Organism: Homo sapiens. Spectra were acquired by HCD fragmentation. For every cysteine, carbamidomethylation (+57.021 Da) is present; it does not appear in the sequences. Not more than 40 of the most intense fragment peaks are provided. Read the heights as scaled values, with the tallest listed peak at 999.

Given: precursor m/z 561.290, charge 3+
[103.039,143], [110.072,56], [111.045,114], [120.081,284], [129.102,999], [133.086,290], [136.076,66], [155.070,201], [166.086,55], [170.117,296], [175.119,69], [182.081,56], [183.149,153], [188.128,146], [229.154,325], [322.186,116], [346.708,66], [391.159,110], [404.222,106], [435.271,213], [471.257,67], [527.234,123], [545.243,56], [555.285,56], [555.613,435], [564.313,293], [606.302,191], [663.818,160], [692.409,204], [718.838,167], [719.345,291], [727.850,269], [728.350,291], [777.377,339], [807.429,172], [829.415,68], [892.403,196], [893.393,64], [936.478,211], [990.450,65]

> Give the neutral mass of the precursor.
First m/z − 1.00728, then × 3: 1680.848 Da.

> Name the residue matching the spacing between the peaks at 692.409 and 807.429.
Peak-to-peak difference 115.020; matches aspartate (D), residue mass 115.027.

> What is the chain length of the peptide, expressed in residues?
The peptide is 13 residues long.

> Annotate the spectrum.
120.08 imm F | 175.12 y1+ | 322.19 y2+ | 346.71 y5++ | 391.16 int QDF | 404.22 y6++ | 435.27 y3+ | 471.26 b4+ | 555.29 prec-H2O+++ | 555.61 prec-NH3+++ | 564.31 y4+ | 606.30 y9++ | 663.82 y10++ | 692.41 y5+ | 718.84 y11-H2O++ | 719.35 y11-H2O++ isotope | 727.85 y11++ | 728.35 y11++ isotope | 777.38 y12++ | 807.43 y6+ | 936.48 y7+ | 990.45 b8+

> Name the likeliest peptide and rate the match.
KVQDFQEDKELFR
Reliability: 0.99

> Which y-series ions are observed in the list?
y1, y2, y3, y4, y5, y6, y7, y9, y10, y11 and y12.

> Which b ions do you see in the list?
b4 and b8.

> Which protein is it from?
Phytanoyl-CoA dioxygenase, peroxisomal (PHYH, O14832), residues 120 to 132.

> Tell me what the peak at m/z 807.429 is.
m/z 807.429 is assigned as y6+, that is, the last 6 residues (DKELFR), charge 1+.